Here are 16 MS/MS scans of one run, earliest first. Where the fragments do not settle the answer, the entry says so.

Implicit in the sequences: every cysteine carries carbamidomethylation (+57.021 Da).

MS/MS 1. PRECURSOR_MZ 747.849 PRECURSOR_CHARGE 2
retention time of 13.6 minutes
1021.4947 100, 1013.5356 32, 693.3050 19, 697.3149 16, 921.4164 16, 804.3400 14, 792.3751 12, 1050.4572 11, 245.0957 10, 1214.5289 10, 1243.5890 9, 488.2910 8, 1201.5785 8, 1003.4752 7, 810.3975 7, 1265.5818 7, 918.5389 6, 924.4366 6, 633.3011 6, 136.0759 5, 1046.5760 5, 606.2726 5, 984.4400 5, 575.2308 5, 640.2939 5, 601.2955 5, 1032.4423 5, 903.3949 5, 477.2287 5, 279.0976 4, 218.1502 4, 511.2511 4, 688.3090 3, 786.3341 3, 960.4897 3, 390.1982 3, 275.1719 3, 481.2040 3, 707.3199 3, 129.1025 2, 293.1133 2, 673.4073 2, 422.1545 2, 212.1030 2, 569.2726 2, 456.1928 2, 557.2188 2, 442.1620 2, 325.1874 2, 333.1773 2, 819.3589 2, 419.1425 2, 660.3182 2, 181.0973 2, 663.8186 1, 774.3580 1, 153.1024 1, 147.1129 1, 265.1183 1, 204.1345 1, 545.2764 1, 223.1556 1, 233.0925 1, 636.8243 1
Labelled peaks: y1 +K at 147.1129 | y2 +A at 218.1502 | y3 +N(deam) at 333.1773 | y5 +GS at 477.2287 | y6 +Y at 640.2939 | y7 +G at 697.3149 | y8 +I at 810.3975 | y9 +N at 924.4366 | y10 +P at 1021.4947 | y10++ at 511.2511 | y12 +PM(ox) at 1265.5818 | y12++ at 633.3011 | y1-H2O at 129.1025 | y10-H2O at 1003.4752 | y12-CH4SO at 1201.5785 | y12-CH4SO++ at 601.2955 | b3-H2O at 212.1030 | b5-H2O at 456.1928 | int PM(ox) at 245.0957 | int PNI at 325.1874 | int PM(ox)PNI at 569.2726 | immonium Y at 136.0759
Putative IDs:
  GTAPM(ox)PNIGYGSN(deam)AK: 0.95
PTMs: oxidation on M5 and deamidation on N13
Calculated monoisotopic mass: 1493.6820 Da
From protein: 60S ribosomal protein L32 (PPAR00522_LOCUS6170, A0A7S0UUS7)

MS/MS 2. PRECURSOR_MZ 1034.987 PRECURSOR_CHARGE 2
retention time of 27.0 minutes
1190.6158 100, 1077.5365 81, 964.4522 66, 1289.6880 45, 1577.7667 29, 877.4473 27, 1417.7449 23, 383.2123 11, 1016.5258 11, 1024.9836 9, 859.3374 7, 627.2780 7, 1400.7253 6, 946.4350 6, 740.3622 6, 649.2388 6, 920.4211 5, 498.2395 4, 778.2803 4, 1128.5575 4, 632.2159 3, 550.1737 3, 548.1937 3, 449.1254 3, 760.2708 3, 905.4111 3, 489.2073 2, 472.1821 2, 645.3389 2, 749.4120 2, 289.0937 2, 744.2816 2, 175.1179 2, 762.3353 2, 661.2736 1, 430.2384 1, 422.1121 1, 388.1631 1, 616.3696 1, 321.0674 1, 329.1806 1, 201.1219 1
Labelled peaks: y1 +R at 175.1179 | y3 +AH at 383.2123 | y4 +D at 498.2395 | y5 +E at 627.2780 | y6 +I at 740.3622 | y8 +SH at 964.4522 | y9 +I at 1077.5365 | y10 +I at 1190.6158 | y11 +V at 1289.6880 | y12 +Q at 1417.7449 | y13 +C at 1577.7667 | b6 at 778.2803 | y8-H2O at 946.4350 | y12-NH3 at 1400.7253 | b4-H2O at 472.1821 | b5-H2O at 632.2159 | b6-H2O at 760.2708 | b7-H2O at 859.3374 | a2 at 201.1219 | parent-H2O++ at 1024.9836 | int CQ at 289.0937 | int CC at 321.0674 | int CQV at 388.1631 | int TCC at 422.1121 | int CCQ at 449.1254 | int CCQV at 548.1937 | int TCCQ at 550.1737
Putative IDs:
  EVTCCQVIISHIEDAHR with an M+2 precursor: 0.99
PTMs: only the fixed ones
Calculated monoisotopic mass: 2065.9673 Da
From protein: pyruvate decarboxylase (PPAR00522_LOCUS19080, A0A7S0VED7)

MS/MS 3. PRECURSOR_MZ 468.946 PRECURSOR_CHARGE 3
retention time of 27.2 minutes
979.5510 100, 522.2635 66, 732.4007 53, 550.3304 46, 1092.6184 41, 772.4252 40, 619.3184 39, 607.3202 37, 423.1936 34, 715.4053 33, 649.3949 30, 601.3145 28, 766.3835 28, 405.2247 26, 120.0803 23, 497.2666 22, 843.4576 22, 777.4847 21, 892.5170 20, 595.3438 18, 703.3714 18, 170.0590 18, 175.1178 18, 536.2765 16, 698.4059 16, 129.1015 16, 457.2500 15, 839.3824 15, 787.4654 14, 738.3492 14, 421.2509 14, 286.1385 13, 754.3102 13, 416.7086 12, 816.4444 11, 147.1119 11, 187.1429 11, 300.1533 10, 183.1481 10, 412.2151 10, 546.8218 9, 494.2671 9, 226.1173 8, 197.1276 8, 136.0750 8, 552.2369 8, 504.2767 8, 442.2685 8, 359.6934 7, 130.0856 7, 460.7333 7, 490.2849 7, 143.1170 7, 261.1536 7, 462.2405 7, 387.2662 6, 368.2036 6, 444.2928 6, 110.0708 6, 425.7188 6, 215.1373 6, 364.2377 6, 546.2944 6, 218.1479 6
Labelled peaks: y1 +R at 175.1178 | y3 +VL at 387.2662 | y4 +Y at 550.3304 | y5 +V at 649.3949 | y6 +K at 777.4847 | y7 +D at 892.5170 | y8 +S at 979.5510 | y8++ at 490.2849 | y9 +L at 1092.6184 | y9++ at 546.8218 | y10++ +P at 595.3438 | b2 +IT at 215.1373 | b2-H2O at 197.1276 | a2 at 187.1429 | immonium Y at 136.0750
Putative IDs:
  ITPLSDKVYVLR with an M+1 precursor: 0.99
PTMs: none
Calculated monoisotopic mass: 1402.8184 Da
From protein: Proteasome subunit beta (PPAR00522_LOCUS15310, A0A7S0VE54)

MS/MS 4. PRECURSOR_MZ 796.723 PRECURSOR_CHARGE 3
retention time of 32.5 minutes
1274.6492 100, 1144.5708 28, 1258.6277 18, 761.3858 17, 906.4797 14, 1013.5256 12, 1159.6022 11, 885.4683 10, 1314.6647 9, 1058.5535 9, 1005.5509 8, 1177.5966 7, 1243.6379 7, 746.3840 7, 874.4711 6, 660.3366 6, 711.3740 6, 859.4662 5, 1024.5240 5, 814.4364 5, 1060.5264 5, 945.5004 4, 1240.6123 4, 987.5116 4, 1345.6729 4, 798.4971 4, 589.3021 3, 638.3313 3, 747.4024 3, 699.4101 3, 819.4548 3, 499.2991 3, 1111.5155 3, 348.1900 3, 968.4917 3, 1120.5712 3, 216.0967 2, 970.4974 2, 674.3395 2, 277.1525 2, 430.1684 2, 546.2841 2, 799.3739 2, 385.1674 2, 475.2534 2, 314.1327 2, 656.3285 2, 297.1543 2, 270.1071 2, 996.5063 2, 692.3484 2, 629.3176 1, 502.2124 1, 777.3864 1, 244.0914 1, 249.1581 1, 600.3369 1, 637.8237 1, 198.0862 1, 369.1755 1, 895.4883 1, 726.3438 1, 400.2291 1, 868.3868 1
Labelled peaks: y4 at 475.2534 | y5 +N at 589.3021 | y6 +A at 660.3366 | y7 +T at 761.3858 | y8 +I at 874.4711 | y9 +A at 945.5004 | y10 +D at 1060.5264 | y12 +PT at 1258.6277 | b5 at 502.2124 | b8 +PSL at 799.3739 | y11-NH3 at 1144.5708 | y12-H2O at 1240.6123 | b4-H2O at 369.1755 | b9-H2O at 868.3868 | b12-H2O at 1111.5155 | int PTD at 314.1327 | int PTDA at 385.1674
Putative IDs:
  ALDSDPSLSGSVPTDAITANVSNR with an M+1 precursor: 0.90
PTMs: none
Calculated monoisotopic mass: 2386.1612 Da
From protein: Glutaredoxin domain-containing protein (PPAR00522_LOCUS6182, A0A7S0UUM8)

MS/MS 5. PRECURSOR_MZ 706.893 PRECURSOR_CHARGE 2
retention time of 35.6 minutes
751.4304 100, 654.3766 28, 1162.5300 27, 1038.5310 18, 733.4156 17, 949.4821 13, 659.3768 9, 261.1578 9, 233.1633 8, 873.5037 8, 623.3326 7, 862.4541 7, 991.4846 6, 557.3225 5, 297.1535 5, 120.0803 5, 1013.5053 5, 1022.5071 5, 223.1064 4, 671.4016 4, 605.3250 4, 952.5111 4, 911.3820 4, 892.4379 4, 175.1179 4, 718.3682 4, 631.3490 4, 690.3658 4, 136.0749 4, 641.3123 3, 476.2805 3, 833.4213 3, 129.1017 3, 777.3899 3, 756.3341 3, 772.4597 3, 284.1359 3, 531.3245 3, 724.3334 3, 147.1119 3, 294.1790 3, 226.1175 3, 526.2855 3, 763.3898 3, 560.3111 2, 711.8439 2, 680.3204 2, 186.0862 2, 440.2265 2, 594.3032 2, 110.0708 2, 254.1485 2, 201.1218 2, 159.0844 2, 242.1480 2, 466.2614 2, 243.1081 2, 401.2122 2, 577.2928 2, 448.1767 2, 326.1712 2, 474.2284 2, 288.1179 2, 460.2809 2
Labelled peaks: y1 +K at 147.1119 | y4 +ALE at 460.2809 | y5 +P at 557.3225 | y6 +P at 654.3766 | y7 +P at 751.4304 | y10 +SAE at 1038.5310 | b2 +LF at 261.1578 | b9 at 952.5111 | y1-H2O at 129.1017 | y7-H2O at 733.4156 | y8-H2O at 862.4541 | a2 at 233.1633 | int LS at 201.1218 | int SAE at 288.1179 | int PPPAL at 476.2805 | int PPPALE at 605.3250 | immonium F at 120.0803
Putative IDs:
  LFLSAEPPPALEK with an M+1 precursor: 0.99
PTMs: none
Calculated monoisotopic mass: 1410.7759 Da
From protein: Uncharacterized protein (PPAR00522_LOCUS20518, A0A7S0YRN1)

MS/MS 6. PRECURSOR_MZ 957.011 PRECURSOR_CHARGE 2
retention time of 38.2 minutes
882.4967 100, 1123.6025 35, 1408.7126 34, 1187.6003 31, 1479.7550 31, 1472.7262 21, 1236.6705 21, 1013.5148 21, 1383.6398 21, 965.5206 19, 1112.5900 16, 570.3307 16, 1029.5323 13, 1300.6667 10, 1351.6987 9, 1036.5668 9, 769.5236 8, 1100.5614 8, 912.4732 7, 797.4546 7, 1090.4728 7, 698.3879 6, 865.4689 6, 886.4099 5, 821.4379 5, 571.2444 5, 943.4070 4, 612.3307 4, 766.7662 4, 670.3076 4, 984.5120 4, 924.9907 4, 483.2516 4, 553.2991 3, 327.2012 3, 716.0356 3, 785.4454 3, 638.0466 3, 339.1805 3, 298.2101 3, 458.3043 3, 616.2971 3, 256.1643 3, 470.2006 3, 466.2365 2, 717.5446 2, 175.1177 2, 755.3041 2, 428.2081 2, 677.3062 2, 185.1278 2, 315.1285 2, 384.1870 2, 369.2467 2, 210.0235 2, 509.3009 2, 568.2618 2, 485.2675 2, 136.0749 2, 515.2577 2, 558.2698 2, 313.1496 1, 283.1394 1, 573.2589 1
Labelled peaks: y1 +R at 175.1177 | y4 +ALV at 458.3043 | y7 +PTE at 785.4454 | y8 +P at 882.4967 | y9 +M(ox) at 1029.5323 | y10 +A at 1100.5614 | y11 +S at 1187.6003 | y14 +GDL at 1472.7262 | b2 +LA at 185.1278 | b3 +I at 298.2101 | b4 +A at 369.2467 | b7 +AGD at 612.3307 | y10-CH4SO at 1036.5668 | y11-CH4SO at 1123.6025 | b10-H2O at 865.4689 | int AIA at 256.1643 | int AAGD at 315.1285 | int AIAA at 327.2012
Putative IDs:
  LAIAAGDLSAM(ox)PPTEALVR with an M+1 precursor: 0.99
PTMs: oxidation on M11
Calculated monoisotopic mass: 1911.0135 Da
From protein: Peptidase M1 leukotriene A4 hydrolase/aminopeptidase C-terminal domain-containing protein (PPAR00522_LOCUS21835, A0A7S0VL87)

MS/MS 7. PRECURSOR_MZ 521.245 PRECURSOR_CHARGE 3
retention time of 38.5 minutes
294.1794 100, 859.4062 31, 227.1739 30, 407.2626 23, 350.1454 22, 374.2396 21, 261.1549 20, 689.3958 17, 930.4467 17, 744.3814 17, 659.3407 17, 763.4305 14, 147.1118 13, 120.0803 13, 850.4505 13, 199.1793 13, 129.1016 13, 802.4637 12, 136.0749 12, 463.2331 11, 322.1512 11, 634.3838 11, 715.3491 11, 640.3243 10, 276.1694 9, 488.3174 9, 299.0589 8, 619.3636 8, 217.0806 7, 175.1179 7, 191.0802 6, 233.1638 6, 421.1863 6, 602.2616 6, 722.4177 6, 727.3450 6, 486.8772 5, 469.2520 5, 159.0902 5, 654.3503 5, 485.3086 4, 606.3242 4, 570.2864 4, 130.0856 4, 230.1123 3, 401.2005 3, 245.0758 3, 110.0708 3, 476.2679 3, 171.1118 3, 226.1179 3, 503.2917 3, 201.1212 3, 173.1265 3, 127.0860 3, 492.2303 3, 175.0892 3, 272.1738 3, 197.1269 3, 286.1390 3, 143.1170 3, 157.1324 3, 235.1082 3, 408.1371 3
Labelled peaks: y1 +K at 147.1118 | y3 +GG at 261.1549 | y4 +L at 374.2396 | y6 +IF at 634.3838 | y7 +E at 763.4305 | y8 +S at 850.4505 | y9++ +T at 476.2679 | y1-H2O at 129.1016 | y1-NH3 at 130.0856 | a2 at 175.0892 | immonium F at 120.0803 | immonium Y at 136.0749
Putative IDs:
  AMDEYTSEIFLGGK with an M+1 precursor: 0.99
PTMs: none
Calculated monoisotopic mass: 1559.7178 Da
From protein: inositol-3-phosphate synthase (PPAR00522_LOCUS19933, A0A7S0VHK9)

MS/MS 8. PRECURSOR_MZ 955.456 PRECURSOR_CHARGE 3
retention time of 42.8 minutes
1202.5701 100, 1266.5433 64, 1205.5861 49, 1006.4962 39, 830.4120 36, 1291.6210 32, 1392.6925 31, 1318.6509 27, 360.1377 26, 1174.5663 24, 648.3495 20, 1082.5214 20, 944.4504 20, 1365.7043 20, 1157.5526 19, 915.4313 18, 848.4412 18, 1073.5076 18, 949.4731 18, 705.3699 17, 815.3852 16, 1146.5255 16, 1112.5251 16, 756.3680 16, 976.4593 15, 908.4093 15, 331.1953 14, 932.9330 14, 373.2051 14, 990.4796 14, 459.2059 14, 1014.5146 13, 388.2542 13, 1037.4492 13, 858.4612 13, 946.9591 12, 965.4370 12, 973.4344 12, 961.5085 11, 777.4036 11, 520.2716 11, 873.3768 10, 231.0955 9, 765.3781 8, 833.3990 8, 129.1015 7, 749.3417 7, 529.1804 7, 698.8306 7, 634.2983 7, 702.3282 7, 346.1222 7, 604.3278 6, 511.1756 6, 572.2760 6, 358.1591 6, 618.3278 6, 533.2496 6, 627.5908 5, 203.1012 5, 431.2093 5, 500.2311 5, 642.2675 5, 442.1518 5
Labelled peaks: y4 at 388.2542 | y6 +TD at 604.3278 | y7 +T at 705.3699 | y14 at 1392.6925 | y15++ +H at 765.3781 | b2 +TE at 231.0955 | b3 +E at 360.1377 | b4 +V at 459.2059 | b8 at 944.4504 | b14++ at 815.3852 | y1-H2O at 129.1015 | y15-H2O++ at 756.3680 | y16-NH3++ at 830.4120 | y20-NH3++ at 1073.5076 | a2 at 203.1012 | a4 at 431.2093 | int EEV at 358.1591
Putative IDs:
  TEEVLEKDGWFHTGDIGMITTDGALK with an M+1 precursor: 0.90
PTMs: none
Calculated monoisotopic mass: 2862.3746 Da
From protein: Long-chain-fatty-acid--CoA ligase (PPAR00522_LOCUS1212, A0A7S0UJY6)

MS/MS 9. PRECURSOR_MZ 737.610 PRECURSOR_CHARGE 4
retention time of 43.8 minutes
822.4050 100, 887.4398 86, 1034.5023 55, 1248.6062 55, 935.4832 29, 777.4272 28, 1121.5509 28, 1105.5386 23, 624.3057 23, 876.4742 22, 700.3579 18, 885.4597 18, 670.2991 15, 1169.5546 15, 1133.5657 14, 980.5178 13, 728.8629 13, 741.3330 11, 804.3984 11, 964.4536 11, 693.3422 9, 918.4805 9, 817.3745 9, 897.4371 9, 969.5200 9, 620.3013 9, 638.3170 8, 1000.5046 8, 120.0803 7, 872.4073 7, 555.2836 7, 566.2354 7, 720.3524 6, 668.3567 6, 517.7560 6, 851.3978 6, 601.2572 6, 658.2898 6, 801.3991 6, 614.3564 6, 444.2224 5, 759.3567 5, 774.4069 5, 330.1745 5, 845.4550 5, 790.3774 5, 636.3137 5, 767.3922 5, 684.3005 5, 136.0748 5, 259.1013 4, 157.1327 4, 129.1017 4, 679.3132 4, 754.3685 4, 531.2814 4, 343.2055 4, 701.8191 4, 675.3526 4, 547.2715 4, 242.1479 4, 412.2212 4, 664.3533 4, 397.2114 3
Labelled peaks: y5 at 547.2715 | y6 +K at 675.3526 | y7 +D at 790.3774 | y8 +P at 887.4398 | y8++ at 444.2224 | y9 +F at 1034.5023 | y9++ at 517.7560 | y10 +V at 1133.5657 | y11 +D at 1248.6062 | y14++ +TAI at 767.3922 | b12++ at 658.2898 | y1-H2O at 129.1017 | a2 at 157.1327 | int PDKEAE at 670.2991 | immonium F at 120.0803
Putative IDs:
  LAIQFAHAMGCDVTAIDVFPDKEAEAK: 0.90
PTMs: only the fixed ones
Calculated monoisotopic mass: 2946.4256 Da
From protein: Enoyl reductase (ER) domain-containing protein (PPAR00522_LOCUS15430, A0A7S0VAU5)

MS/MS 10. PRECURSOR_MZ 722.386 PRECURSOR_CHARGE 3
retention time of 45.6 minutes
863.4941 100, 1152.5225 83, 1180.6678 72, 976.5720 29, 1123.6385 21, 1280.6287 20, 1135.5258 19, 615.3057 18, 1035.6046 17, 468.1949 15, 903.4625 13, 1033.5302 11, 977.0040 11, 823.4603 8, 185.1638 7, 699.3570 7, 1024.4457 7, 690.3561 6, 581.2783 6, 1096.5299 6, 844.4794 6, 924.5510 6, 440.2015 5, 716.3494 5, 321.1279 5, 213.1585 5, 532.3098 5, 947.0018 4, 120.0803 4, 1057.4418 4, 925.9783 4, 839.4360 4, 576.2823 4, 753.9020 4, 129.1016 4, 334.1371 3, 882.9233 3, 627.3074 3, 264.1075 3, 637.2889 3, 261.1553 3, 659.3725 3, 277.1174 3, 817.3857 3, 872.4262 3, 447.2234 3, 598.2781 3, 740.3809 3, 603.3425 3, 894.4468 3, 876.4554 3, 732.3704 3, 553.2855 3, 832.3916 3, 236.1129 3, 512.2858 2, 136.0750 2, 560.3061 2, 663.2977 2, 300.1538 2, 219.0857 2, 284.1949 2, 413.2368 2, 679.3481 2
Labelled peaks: y2 +NK at 261.1553 | y6 at 637.2889 | y11 at 1152.5225 | y12 +K at 1280.6287 | y14++ +LL at 753.9020 | y17++ +EGI at 903.4625 | y18++ +F at 977.0040 | y19++ +L at 1033.5302 | b2 +VL at 213.1585 | b6 at 659.3725 | y1-H2O at 129.1016 | b11-NH3 at 1180.6678 | a2 at 185.1638 | int GIL at 284.1949 | int EGI at 300.1538 | int FEG at 334.1371 | int EGIL at 413.2368 | int LFEG at 447.2234 | immonium F at 120.0803
Putative IDs:
  VLFEGILLKPSMVTPGAENK + a sodium ion in place of a proton (+21.982 Da) (site open): 0.40
  other: 0.60

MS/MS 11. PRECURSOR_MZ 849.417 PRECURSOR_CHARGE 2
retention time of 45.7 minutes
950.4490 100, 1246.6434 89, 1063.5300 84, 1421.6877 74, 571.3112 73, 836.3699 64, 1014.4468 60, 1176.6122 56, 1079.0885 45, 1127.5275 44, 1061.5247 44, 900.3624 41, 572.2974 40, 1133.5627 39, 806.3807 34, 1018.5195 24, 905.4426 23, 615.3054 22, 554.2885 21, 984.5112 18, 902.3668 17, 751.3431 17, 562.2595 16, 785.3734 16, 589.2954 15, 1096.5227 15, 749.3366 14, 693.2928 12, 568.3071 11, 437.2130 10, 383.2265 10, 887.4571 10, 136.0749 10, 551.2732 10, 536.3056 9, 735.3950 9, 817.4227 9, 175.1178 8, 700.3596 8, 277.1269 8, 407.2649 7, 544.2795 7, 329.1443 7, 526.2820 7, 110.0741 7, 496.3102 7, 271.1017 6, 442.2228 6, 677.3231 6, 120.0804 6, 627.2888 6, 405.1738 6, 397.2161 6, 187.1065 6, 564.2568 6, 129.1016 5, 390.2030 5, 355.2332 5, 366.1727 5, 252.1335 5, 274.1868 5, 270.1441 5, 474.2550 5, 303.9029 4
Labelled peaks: y1 +R at 175.1178 | y5 at 562.2595 | y6 +M at 693.2928 | y7 +L at 806.3807 | y8 +V at 905.4426 | y9 +L at 1018.5195 | y10 +D at 1133.5627 | y11 +L at 1246.6434 | b5 at 564.2568 | y8-H2O at 887.4571 | y11-NH3++ at 615.3054 | immonium Y at 136.0749
Putative IDs:
  TGYELDLVLMGQSDR with an M+1 precursor: 0.99
PTMs: none
Calculated monoisotopic mass: 1695.8138 Da
From protein: Ubiquinol-cytochrome c chaperone domain-containing protein (PPAR00522_LOCUS22799, A0A7S0VNT8)

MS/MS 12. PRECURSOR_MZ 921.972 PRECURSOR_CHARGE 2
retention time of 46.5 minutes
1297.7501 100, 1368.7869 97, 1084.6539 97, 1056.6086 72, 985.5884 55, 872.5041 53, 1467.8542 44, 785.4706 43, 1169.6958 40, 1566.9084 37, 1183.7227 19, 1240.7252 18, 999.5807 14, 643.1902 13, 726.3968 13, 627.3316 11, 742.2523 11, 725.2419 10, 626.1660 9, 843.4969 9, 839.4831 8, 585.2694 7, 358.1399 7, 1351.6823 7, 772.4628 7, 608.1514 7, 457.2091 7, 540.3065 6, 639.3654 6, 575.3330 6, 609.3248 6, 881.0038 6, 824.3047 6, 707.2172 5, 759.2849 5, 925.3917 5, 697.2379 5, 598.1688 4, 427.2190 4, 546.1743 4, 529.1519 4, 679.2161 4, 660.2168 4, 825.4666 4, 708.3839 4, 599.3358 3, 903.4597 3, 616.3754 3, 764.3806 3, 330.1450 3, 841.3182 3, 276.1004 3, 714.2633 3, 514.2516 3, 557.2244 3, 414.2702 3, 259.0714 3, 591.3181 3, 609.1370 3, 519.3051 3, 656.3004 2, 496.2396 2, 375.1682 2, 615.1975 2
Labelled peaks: y5 at 575.3330 | y7 +PL at 785.4706 | y8 +S at 872.5041 | y9 +I at 985.5884 | y10 +V at 1084.6539 | y11 +V at 1183.7227 | b5 at 546.1743 | b6 +N at 660.2168 | b7 +V at 759.2849 | b5-NH3 at 529.1519 | b6-NH3 at 643.1902 | b7-NH3 at 742.2523 | b8-NH3 at 841.3182 | int PLSE at 427.2190 | int PLSELV at 639.3654
Putative IDs:
  SDDNNNVVISPLSELVK: 0.90
PTMs: none
Calculated monoisotopic mass: 1841.9371 Da
From protein: 50S ribosomal protein L22, chloroplastic (PPAR00522_LOCUS13669, A0A7S0V2L0)

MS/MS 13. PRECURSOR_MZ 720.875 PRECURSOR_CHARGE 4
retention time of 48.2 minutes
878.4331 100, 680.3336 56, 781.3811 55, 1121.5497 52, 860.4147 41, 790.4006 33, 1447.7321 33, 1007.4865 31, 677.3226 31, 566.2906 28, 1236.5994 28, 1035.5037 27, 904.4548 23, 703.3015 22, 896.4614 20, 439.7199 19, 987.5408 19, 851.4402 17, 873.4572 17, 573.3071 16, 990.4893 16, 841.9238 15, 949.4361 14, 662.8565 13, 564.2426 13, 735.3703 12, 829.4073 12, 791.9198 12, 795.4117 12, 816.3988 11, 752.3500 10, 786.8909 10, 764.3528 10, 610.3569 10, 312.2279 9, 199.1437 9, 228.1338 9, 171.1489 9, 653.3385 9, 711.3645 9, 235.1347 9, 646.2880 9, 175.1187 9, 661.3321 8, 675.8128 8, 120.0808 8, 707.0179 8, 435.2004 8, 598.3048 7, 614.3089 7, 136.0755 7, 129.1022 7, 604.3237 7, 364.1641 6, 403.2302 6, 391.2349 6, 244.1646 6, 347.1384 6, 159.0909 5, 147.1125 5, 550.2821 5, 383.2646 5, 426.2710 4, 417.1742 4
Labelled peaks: y1 +K at 147.1125 | y3 +CG at 364.1641 | y4 +A at 435.2004 | y5 +E at 564.2426 | y6 +I at 677.3226 | y7 +L at 790.4006 | y8 +N at 904.4548 | y9 +M at 1035.5037 | b11++ at 653.3385 | b14++ +VNA at 795.4117 | b16++ +GV at 873.4572 | y1-H2O at 129.1022 | y3-NH3 at 347.1384 | b14-NH3++ at 786.8909 | immonium F at 120.0808
Putative IDs:
  KPGM(ox)TRDDLFKVNAGVVMNLIEACGK with an M+1 precursor: 0.70
  KP(ox)GMTRDDLFKVNAGVVMNLIEACGK with an M+1 precursor: 0.20
These differ only in where the modification sits.
From protein: Malate dehydrogenase (PPAR00522_LOCUS17819, A0A6U0Y689)

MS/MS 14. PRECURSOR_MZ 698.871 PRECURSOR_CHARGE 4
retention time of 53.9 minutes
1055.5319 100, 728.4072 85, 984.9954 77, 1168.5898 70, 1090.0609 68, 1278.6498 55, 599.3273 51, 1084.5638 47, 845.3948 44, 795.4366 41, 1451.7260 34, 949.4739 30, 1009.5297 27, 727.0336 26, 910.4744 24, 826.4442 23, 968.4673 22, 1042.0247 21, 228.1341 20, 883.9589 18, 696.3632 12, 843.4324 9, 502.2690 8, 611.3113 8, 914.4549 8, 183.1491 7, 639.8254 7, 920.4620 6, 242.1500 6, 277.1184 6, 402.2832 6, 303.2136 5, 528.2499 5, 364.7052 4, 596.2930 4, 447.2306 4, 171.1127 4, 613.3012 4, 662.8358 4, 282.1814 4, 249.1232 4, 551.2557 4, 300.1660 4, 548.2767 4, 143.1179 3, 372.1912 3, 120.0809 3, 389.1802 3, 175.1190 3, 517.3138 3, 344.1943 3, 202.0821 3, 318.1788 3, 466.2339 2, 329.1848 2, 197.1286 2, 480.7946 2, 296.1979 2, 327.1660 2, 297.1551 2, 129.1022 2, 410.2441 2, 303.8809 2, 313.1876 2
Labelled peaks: y1 +R at 175.1190 | y3 +KV at 402.2832 | y4 +D at 517.3138 | y6 +PN at 728.4072 | y6++ at 364.7052 | y7 +D at 843.4324 | y8 +A at 914.4549 | y10 +GL at 1084.5638 | y11++ +H at 611.3113 | y12 +G at 1278.6498 | y12++ at 639.8254 | y13++ +I at 696.3632 | y15++ +FL at 826.4442 | y16++ +D at 883.9589 | y17++ +M at 949.4739 | y18++ +A at 984.9954 | y20++ +PL at 1090.0609 | b2 +GL at 171.1127 | b3 +A at 242.1500 | b4 +A at 313.1876 | y9-H2O at 1009.5297 | b7-NH3 at 596.2930 | a2 at 143.1179 | int VP at 197.1286 | int SN at 202.0821 | int PLA at 282.1814 | int PLAMD at 528.2499 | immonium F at 120.0809
Putative IDs:
  GLAASNVPLAMDFLIGHGLADPNDKVR with an M+1 precursor: 0.90
  GLAASN(deam)VPLAMDFLIGHGLADPNDKVR: 0.10
The extra dalton could be deamidation or an isotope peak.
PTMs: none
Calculated monoisotopic mass: 2790.4487 Da
From protein: TOG domain-containing protein (PPAR00522_LOCUS4148, A0A7S0US41)

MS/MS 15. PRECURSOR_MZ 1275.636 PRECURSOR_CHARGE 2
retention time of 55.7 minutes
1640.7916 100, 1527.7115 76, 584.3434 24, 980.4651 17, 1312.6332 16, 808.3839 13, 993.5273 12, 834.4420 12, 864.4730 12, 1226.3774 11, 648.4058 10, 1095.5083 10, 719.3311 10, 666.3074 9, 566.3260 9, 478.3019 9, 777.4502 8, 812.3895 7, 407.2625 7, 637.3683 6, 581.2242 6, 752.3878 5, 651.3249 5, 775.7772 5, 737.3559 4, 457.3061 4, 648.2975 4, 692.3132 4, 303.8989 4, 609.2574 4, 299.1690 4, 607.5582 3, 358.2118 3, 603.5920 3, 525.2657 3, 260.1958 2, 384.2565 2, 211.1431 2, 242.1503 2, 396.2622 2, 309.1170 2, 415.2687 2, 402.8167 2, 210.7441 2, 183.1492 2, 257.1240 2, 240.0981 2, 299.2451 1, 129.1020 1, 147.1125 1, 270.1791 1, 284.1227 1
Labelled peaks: y1 +K at 147.1125 | y2 +L at 260.1958 | y3 +F at 407.2625 | y5 +DE at 651.3249 | y6 +T at 752.3878 | y8 +PM at 980.4651 | b2 +LQ at 242.1503 | b3 +G at 299.1690 | y1-H2O at 129.1020 | b8-H2O at 777.4502 | b10-H2O at 993.5273
Putative IDs:
  LQGIVNGIDTQEWNPMTDEFLK with an M+2 precursor: 0.45
  LQGIVNGIDTQEWN(deam)PMTDEFLK with an M+1 precursor: 0.35
  LQGIVN(deam)GIDTQEWNPMTDEFLK with an M+1 precursor: 0.05
The extra dalton could be deamidation or an isotope peak.
From protein: Starch synthase, chloroplastic/amyloplastic (PPAR00522_LOCUS18337, A0A7S0YPD4)

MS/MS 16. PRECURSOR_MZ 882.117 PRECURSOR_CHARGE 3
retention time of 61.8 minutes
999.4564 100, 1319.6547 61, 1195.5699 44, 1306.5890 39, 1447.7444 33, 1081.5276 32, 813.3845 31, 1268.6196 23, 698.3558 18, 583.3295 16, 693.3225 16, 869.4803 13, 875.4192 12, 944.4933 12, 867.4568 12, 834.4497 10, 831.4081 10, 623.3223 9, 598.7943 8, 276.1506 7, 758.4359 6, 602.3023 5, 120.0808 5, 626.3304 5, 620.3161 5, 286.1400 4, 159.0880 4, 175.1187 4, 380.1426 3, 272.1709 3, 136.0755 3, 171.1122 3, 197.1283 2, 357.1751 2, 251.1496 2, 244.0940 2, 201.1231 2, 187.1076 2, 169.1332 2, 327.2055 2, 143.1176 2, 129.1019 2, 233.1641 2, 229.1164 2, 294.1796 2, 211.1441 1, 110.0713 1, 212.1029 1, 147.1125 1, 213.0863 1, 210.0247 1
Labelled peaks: y1 +R at 175.1187 | y5 at 583.3295 | y6 +D at 698.3558 | y7 +D at 813.3845 | y8 +W at 999.4564 | y10 +PV at 1195.5699 | b7 at 831.4081 | b8 +L at 944.4933 | b11 +FLD at 1319.6547 | b12 +Q at 1447.7444 | int AV-CO at 143.1176 | int PV-CO at 169.1332 | int AV at 171.1122 | int PV at 197.1283 | int VT at 201.1231 | int LD at 229.1164 | int DQ at 244.0940 | int LH at 251.1496 | int LDQ at 357.1751 | immonium H at 110.0713 | immonium F at 120.0808
Putative IDs:
  SAFQFLHLFLDQPVWDDHAVTR with an M+2 precursor: 0.90
PTMs: none
Calculated monoisotopic mass: 2641.3078 Da

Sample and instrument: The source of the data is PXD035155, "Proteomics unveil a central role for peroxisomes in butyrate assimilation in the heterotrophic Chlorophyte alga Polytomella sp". Taxon: Polytomella sp. SAG 198.80. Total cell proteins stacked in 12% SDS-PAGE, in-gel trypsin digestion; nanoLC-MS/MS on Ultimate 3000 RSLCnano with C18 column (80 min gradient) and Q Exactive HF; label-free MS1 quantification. Enzyme used for proteolysis: trypsin. Spectrometer: Q Exactive HF.